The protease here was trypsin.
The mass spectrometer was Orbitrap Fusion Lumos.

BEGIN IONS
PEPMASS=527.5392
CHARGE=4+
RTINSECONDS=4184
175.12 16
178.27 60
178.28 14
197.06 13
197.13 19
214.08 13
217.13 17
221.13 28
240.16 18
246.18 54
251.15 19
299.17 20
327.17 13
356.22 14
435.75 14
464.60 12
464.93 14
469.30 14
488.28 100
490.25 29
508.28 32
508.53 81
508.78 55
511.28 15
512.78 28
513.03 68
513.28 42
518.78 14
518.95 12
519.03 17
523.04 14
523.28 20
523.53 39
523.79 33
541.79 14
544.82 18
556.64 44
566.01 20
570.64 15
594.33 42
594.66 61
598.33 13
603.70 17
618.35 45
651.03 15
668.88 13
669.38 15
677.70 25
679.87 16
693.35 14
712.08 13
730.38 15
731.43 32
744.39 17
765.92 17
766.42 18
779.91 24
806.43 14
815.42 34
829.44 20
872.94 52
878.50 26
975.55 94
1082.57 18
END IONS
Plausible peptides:
* [+42.0106]-NGLLHGHFTLPFLKDEVK, 0.75
Observed mass: 2106.128 Da
Fragment matches: {"b2-NH3": 197.06, "b2": 214.08, "y2": 246.18, "a3": 299.17, "b3": 327.17, "y8(2+)": 488.28, "y4": 490.25, "precursor-H2O(4+)": 523.04, "precursor-NH3(4+)": 523.28, "precursor-NH3(4+) M+1": 523.53, "precursor-NH3(4+) M+2": 523.79, "y9(2+)": 544.82, "y14(3+)": 556.64, "y15(3+)": 594.33, "y15(3+) M+1": 594.66, "y5": 618.35, "y17(3+)": 651.03, "y11(2+)": 668.88, "y11(2+) M+1": 669.38, "internal PFLKDE": 730.38, "y6": 731.43, "y13(2+)": 765.92, "y13(2+) M+1": 766.42, "y7": 878.50, "y8": 975.55}